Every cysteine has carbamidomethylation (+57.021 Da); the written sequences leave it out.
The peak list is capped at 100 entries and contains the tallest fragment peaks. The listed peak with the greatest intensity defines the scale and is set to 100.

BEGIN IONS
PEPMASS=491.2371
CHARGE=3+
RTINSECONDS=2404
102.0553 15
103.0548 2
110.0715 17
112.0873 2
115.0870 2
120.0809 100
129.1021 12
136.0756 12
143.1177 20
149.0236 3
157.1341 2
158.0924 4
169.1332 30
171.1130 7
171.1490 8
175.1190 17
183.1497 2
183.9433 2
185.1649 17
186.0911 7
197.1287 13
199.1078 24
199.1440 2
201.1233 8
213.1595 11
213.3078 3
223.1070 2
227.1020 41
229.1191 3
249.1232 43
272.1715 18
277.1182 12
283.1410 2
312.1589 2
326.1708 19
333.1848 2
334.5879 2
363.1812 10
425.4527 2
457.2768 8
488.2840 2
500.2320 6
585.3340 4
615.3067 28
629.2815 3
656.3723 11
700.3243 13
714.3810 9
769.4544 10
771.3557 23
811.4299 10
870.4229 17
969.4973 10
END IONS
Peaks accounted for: y1 +R at 175.12 | y3 +GM at 363.18 | y5 +EH at 629.28 | y6 +A at 700.32 | y7 +A at 771.36 | y8 +V at 870.42 | y9 +V at 969.50 | b2 +FE at 277.12 | y1-NH3 at 158.09 | a2 at 249.12 | int. VA-CO at 143.12 | int. VA at 171.11 | int. VV-CO at 171.15 | int. EP-CO at 199.11 | int. VV at 199.14 | int. EV-CO at 201.12 | int. EP at 227.10 | int. EV at 229.12 | int. PEV at 326.17 | imm(E) at 102.06 | imm(H) at 110.07 | imm(R-NH3) at 112.09 | imm(F) at 120.08
Candidate peptides:
- FEPEVVAAEHGMR (99%)
Modifications: none | Calculated monoisotopic mass: 1470.6925 Da | Mass error: -2.1 ppm | Explained intensity: 64% | Cleavages seen: 8 of 12 | Precursor neutral mass: 1470.689 Da | Order not shown by the fragments: F1-E2, P3-E4, E9-H10, G11-M12

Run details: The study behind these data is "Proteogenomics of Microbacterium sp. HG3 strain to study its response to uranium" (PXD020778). The biological source of the sample is Microbacterium sp. Proteolysis: trypsin. Mass spectrometer: Q Exactive HF.